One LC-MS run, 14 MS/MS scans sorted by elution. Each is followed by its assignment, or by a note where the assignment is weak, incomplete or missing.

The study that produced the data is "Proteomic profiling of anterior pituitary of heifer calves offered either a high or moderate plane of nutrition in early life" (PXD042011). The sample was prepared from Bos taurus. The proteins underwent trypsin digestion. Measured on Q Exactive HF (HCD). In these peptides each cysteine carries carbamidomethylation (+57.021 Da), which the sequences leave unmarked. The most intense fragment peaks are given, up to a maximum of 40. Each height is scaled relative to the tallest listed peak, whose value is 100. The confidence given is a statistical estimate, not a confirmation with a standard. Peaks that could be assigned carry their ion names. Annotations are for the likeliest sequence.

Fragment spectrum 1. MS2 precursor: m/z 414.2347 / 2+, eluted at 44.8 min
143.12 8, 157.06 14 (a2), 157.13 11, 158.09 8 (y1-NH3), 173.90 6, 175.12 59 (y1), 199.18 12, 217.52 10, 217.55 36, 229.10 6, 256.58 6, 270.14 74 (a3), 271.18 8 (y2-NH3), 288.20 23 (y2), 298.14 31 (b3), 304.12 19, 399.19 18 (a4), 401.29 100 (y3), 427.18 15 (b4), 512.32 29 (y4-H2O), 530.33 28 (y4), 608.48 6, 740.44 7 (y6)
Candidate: SD[-18.0106]LELLR, probability 70%; S[-18.0106]DLELLR, probability 15%

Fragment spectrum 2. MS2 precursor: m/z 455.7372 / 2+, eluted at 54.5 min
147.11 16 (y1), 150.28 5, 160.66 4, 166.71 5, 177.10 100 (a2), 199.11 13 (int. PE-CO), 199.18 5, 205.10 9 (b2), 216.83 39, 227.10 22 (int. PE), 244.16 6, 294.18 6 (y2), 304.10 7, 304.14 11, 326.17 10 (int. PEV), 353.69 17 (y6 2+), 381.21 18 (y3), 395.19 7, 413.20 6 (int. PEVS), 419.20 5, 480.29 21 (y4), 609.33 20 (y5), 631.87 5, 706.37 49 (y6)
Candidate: GFPEVSFK, probability 99%
Elemental formula: C44H63N9O12; Bonds covered: 6 of 7; From protein: Nidogen-1 (NID1, A6QNS6); Residues whose order the peaks leave open: G1-F2

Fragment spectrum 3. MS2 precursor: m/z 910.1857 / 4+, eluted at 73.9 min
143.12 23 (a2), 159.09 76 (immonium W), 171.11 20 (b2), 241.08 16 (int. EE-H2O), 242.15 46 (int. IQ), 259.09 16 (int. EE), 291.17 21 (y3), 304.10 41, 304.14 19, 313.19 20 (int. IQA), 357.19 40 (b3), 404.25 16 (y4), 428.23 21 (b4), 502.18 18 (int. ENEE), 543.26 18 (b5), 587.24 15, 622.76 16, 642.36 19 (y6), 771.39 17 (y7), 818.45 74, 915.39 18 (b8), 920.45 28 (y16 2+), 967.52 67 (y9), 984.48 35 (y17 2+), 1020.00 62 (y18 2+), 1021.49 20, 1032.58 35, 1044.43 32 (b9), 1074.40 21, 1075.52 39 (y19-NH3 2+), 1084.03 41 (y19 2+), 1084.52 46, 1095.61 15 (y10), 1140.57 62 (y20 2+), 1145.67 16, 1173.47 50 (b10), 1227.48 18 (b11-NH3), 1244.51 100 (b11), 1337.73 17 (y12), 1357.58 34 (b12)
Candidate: VAWADENEEEAIIQAQEEEDIEKPVETHLSGK isolated at M+1, probability 99%
Elemental formula: C156H242N40O60; Bonds covered: 20 of 31; From protein: DDRGK domain-containing protein 1 (DDRGK1, Q1LZB0); Residues whose order the peaks leave open: V1-A2, E6-E8, E17-D20, I21-E22, P24-V25, T27-H28, S30-K32

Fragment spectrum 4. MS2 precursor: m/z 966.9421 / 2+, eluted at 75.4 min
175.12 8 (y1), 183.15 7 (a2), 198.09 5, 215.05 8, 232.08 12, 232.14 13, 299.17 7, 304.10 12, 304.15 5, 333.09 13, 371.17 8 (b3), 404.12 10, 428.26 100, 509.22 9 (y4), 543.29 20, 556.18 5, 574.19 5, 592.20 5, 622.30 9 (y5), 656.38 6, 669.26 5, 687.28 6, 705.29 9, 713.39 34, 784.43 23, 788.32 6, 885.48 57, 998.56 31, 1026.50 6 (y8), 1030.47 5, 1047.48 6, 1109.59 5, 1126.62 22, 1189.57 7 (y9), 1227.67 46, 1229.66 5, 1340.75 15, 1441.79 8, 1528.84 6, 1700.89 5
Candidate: PLCMNQYYQILSSCR, probability 90%
Elemental formula: C82H129N23O25S3; Bonds covered: 6 of 14; From protein: Carnitine O-acetyltransferase (CRAT, Q08DN5); Residues whose order the peaks leave open: P1-C3, M4-Q6, Y8-I10, S12-C14

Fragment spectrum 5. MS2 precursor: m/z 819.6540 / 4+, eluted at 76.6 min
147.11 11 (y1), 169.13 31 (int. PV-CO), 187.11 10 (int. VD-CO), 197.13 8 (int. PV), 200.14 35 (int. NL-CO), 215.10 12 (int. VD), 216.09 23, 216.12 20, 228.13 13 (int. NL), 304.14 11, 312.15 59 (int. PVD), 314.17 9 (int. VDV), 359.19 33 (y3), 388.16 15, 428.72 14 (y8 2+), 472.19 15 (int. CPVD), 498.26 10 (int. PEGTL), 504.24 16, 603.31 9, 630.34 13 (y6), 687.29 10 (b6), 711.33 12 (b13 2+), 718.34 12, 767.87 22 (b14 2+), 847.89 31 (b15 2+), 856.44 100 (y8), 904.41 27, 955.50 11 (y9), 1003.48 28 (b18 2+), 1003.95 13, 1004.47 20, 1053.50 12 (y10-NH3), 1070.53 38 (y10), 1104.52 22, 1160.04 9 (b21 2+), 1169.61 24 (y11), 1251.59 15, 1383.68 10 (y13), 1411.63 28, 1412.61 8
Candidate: TCRGPDGELHANLLCPVDVVDVPEGTLPDK isolated at M+2, probability 90%
Elemental formula: C139H225N39O48S2; Bonds covered: 13 of 29; From protein: Iduronate 2-sulfatase (IDS, A0AAA9SE69); Residues whose order the peaks leave open: T1-D6, G7-L13, P16-V17, P23-E24, G25-L27, P28-D29

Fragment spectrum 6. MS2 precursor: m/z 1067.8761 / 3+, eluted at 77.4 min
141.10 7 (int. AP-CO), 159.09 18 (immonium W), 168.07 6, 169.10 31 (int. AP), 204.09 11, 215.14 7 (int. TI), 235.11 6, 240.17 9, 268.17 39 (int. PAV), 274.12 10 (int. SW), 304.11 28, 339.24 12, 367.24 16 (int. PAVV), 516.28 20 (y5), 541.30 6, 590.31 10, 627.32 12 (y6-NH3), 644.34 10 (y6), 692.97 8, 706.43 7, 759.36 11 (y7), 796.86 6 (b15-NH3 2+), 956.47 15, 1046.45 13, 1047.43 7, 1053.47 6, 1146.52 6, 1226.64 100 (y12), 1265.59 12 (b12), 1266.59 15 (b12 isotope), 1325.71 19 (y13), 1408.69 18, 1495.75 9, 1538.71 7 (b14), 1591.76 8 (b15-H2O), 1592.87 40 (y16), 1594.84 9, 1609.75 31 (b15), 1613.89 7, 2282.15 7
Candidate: INNAHTIGCNAVSWAPAVVPGSLIDQPSGQK, probability 90%
Elemental formula: C139H221N41O44S; Bonds covered: 8 of 30; From protein: Protein SEC13 homolog (SEC13, Q3ZCC9); Residues whose order the peaks leave open: I1-V12, S13-W14, P16-V18, P20-I24, P27-K31

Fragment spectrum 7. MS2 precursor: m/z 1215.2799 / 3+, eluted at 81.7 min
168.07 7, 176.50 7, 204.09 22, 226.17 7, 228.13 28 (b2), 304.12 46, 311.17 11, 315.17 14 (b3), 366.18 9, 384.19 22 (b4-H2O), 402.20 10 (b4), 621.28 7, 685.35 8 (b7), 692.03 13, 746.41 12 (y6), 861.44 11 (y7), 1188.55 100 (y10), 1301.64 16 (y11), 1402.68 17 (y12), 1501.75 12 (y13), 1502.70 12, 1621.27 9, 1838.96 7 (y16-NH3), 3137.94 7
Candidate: INSSPSVNTTASGVEDLNIIQVTIPDDDNERLSK isolated at M+2, probability 90%
Elemental formula: C152H253N43O60; Bonds covered: 10 of 33; From protein: General transcription factor II-I (GTF2I, A7MB80); Residues whose order the peaks leave open: I1-N2, P5-V7, N8-Q21, P25-D27, N29-K34

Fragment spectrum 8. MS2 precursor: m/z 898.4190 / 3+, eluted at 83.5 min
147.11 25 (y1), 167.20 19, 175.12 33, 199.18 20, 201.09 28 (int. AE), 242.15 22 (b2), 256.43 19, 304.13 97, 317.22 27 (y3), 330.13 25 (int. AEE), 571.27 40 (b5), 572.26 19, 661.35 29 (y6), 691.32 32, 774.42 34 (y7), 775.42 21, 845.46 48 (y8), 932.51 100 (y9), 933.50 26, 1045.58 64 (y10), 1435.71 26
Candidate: QLAEEPMDTDQGSNMLSAIQSEVAK isolated at M+1, probability 80%; QLAEEPMDTDQGSN[+0.9840]MLSAIQSEVAK, probability 5%
From protein: Ubiquitin carboxyl-terminal hydrolase isozyme L5 (UCHL5, Q9XSJ0)

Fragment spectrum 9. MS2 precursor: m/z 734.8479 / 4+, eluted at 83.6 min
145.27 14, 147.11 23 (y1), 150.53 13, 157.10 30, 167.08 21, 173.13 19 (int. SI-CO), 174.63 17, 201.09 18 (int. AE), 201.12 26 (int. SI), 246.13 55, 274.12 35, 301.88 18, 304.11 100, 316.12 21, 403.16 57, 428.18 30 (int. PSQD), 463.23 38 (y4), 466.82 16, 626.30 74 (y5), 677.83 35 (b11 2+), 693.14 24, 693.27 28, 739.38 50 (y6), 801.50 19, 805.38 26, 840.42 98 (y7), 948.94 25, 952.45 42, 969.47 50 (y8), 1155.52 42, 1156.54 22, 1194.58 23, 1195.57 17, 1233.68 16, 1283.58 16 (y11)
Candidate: YRGSIRDFPDFNPSQDAETLYNAMK isolated at M+1, probability 90%
Elemental formula: C129H191N35O42S; Bonds covered: 8 of 24; From protein: Annexin A6 (ANXA6, P79134); Residues whose order the peaks leave open: Y1-F11, N12-S14, Q15-A17, N22-M24

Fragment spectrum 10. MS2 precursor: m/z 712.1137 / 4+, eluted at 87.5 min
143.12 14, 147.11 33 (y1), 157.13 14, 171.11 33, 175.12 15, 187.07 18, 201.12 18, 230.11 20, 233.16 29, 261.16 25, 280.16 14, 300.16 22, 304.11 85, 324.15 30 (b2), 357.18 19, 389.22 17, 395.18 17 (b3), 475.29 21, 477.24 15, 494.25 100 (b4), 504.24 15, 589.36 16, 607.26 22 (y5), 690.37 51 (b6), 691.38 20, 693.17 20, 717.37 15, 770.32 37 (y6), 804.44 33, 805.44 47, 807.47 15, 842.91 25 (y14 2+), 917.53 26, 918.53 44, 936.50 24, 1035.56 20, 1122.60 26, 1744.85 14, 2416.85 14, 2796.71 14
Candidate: HWAVPVTQQLNVDRVFALYSDEEK isolated at M+1, probability 90%
Elemental formula: C129H194N34O39; Bonds covered: 8 of 23; From protein: Nidogen-2 (NID2, A7E306); Residues whose order the peaks leave open: H1-W2, P5-V6, T7-L10, N11-L18, S20-E23

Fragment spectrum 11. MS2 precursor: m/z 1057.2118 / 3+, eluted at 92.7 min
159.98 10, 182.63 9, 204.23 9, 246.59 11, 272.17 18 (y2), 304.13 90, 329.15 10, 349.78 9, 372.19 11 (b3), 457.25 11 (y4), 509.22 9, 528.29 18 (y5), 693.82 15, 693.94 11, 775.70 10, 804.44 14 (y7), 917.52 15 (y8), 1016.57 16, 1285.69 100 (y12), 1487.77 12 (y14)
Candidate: KNEPLASYLGYTVSSATTPGDVLYIAGQPR isolated at M+1, probability 90%
Elemental formula: C142H222N36O46; Bonds covered: 8 of 29; From protein: Integrin alpha-1 (ITGA1, F1MMN6); Residues whose order the peaks leave open: K1-E3, P4-A16, P19-V22, Y24-I25, G27-Q28, P29-R30

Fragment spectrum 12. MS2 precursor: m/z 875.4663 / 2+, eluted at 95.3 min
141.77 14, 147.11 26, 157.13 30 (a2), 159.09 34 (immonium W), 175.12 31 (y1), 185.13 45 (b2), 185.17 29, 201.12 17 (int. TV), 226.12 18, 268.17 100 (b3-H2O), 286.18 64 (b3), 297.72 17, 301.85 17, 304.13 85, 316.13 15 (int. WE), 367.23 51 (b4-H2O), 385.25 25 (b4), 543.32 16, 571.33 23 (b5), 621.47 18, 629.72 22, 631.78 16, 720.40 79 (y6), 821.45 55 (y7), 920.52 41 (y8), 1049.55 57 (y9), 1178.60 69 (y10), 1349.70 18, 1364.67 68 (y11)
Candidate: ALTVWEEVTPLTFSR isolated at M+1, probability 99%
Elemental formula: C81H125N19O24; Bonds covered: 9 of 14; From protein: Stromelysin-1 (MMP3, F1MTX6); Residues whose order the peaks leave open: A1-L2, P10-S14

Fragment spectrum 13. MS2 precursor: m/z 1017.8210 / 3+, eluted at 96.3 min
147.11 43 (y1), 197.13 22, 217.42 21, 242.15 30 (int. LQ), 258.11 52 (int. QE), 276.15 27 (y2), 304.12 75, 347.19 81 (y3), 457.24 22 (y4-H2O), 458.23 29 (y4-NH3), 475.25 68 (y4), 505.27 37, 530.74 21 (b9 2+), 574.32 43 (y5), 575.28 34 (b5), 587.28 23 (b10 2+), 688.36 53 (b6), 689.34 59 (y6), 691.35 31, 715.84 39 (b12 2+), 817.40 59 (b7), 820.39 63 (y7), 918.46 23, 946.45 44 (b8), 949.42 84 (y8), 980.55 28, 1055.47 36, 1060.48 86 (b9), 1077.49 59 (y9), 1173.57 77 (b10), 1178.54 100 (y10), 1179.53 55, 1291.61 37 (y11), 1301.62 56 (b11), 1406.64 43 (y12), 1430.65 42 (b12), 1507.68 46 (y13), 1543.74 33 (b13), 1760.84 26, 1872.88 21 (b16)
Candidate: RSTTELEENLQELTDLTQEMDVQAEK isolated at M+1, probability 99%
Elemental formula: C125H208N34O52S; Bonds covered: 21 of 25; From protein: Utrophin (UTRN, A0AAA9TJR2); Residues whose order the peaks leave open: R1-E5

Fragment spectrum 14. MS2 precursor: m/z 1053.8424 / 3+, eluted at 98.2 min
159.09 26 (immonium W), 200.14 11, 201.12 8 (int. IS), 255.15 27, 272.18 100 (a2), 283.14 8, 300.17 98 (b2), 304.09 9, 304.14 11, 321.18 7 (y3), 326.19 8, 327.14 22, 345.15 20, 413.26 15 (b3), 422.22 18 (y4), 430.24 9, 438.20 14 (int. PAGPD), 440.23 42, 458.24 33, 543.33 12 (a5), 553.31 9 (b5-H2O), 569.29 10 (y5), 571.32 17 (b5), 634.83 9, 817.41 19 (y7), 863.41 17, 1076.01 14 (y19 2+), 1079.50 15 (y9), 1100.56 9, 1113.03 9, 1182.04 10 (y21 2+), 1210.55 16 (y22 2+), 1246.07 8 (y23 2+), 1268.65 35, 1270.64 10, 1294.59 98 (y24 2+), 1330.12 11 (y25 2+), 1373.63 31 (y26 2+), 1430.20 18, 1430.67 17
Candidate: WLISAPAGPDGVTSPMREVDFDTFFTSSK isolated at M+1, probability 90%
Elemental formula: C143H212N34O45S; Bonds covered: 13 of 28; From protein: FRAS1-related extracellular matrix protein 2 (FREM2, F1MFH3); Residues whose order the peaks leave open: W1-L2, P9-D10, G11-D20, F21-D22, T23-F24, S27-K29